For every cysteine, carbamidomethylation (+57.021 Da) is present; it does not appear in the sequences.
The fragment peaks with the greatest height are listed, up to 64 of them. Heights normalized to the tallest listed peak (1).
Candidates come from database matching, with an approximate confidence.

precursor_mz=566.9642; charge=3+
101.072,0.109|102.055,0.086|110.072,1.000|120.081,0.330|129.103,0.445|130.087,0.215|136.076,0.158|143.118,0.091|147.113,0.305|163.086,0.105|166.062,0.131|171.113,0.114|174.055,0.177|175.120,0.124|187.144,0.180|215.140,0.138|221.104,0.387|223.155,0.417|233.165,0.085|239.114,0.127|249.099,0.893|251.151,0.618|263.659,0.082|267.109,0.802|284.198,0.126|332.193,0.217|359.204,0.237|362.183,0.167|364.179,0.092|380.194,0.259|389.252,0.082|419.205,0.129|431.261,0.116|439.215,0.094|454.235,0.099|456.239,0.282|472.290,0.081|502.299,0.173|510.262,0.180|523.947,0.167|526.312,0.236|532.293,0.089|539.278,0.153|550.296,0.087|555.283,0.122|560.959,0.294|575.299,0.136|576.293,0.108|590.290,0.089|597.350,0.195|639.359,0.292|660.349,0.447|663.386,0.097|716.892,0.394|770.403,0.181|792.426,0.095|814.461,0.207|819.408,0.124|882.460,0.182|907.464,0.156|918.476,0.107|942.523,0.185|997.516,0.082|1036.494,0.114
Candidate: EHLGLLEHMHAVGQK
Match probability: 99%
Mods: none | Formula: C74H119N23O21S | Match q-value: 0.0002 | Species: Gallus gallus | Order not shown by the fragments: G4-L5, G13-Q14
Fragment annotation: 147.113 is y1, 332.193 is y3, 431.261 is y4, 502.299 is y5, 639.359 is y6, 770.403 is y7, 907.464 is y8, 454.235 is y8 2+, 1036.494 is y9, 575.299 is y10 2+, 660.349 is y12 2+, 716.892 is y13 2+, 523.947 is y14 3+, 267.109 is b2, 380.194 is b3, 550.296 is b5, 663.386 is b6, 792.426 is b7, 129.103 is y1-H2O, 130.087 is y1-NH3, 249.099 is b2-H2O, 362.183 is b3-H2O, 419.205 is b4-H2O, 532.293 is b5-H2O, 456.239 is b8-H2O 2+, 590.290 is b10-H2O 2+, 102.055 is a1, 239.114 is a2, 560.959 is p-H2O 3+, 143.118 is internal LG-CO, 171.113 is internal LG, 223.155 is internal HL-CO, 251.151 is internal HL, 284.198 is internal LGL, 439.215 is internal MHAV, 101.072 is Imm-Q, 110.072 is Imm-H

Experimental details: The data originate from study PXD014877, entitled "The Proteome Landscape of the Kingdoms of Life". Sample conditions: organism: Gallus gallus; fraction: high-pH fraction 7. Protease: trypsin. The measurements used Q Exactive as the mass spectrometer and HCD for fragmentation.